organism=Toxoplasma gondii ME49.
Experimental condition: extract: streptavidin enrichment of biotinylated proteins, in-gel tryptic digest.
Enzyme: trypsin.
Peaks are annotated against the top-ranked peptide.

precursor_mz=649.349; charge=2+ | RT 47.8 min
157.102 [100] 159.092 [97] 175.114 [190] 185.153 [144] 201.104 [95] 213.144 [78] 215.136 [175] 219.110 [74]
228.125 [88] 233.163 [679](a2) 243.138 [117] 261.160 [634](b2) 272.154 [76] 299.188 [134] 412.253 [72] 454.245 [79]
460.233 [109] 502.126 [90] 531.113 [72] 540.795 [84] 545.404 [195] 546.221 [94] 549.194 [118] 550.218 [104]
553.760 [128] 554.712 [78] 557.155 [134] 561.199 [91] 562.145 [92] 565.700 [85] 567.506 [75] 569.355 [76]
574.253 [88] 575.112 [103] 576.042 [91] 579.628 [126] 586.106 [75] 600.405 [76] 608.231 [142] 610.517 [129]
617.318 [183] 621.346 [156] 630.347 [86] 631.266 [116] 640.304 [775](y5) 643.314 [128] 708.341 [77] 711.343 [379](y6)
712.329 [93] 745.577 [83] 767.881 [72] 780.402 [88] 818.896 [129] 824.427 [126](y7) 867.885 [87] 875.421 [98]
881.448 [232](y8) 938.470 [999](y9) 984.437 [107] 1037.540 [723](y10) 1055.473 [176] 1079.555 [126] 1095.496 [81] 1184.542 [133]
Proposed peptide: LFVGGLAYNTSR [99%]
Modified residues: none
Elemental formula: C59H92N16O17
Share of listed intensity explained: 43%
Backbone bonds with an ion: 6 of 11
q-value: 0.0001
Protein: FHA domain-containing protein (TGME49_267600, S8EYV9)
Location: 304-315
Species: Toxoplasma gondii
Measured neutral mass: 1296.683 Da